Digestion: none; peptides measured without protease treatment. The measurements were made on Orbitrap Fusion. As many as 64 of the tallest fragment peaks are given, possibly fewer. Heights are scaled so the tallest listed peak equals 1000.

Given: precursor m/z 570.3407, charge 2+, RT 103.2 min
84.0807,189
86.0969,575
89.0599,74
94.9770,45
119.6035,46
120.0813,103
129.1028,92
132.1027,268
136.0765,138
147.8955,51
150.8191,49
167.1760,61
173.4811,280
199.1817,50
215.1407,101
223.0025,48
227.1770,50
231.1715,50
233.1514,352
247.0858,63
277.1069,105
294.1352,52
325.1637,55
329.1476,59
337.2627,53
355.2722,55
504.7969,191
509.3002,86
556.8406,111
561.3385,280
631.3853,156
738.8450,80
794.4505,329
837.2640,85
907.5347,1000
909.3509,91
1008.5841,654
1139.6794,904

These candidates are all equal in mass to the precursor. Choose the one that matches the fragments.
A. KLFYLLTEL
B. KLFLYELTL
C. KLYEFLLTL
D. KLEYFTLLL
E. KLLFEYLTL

Answer: E (KLLFEYLTL).

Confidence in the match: 0.99
Labelled peaks: 907.5347 = b7, 1139.6794 = parent, 1008.5841 = b8, 86.0969 = imm. L/I, 233.1514 = y2, 794.4505 = b6, 561.3385 = parent-H2O++, 132.1027 = y1, 504.7969 = b8++, 84.0807 = imm. K-NH3, 631.3853 = b5, 136.0765 = imm. Y, 120.0813 = imm. F, 215.1407 = y2-H2O, 509.3002 = y4, 355.2722 = b3, 337.2627 = b3-H2O, 227.1770 = internal LL, 199.1817 = internal LL-CO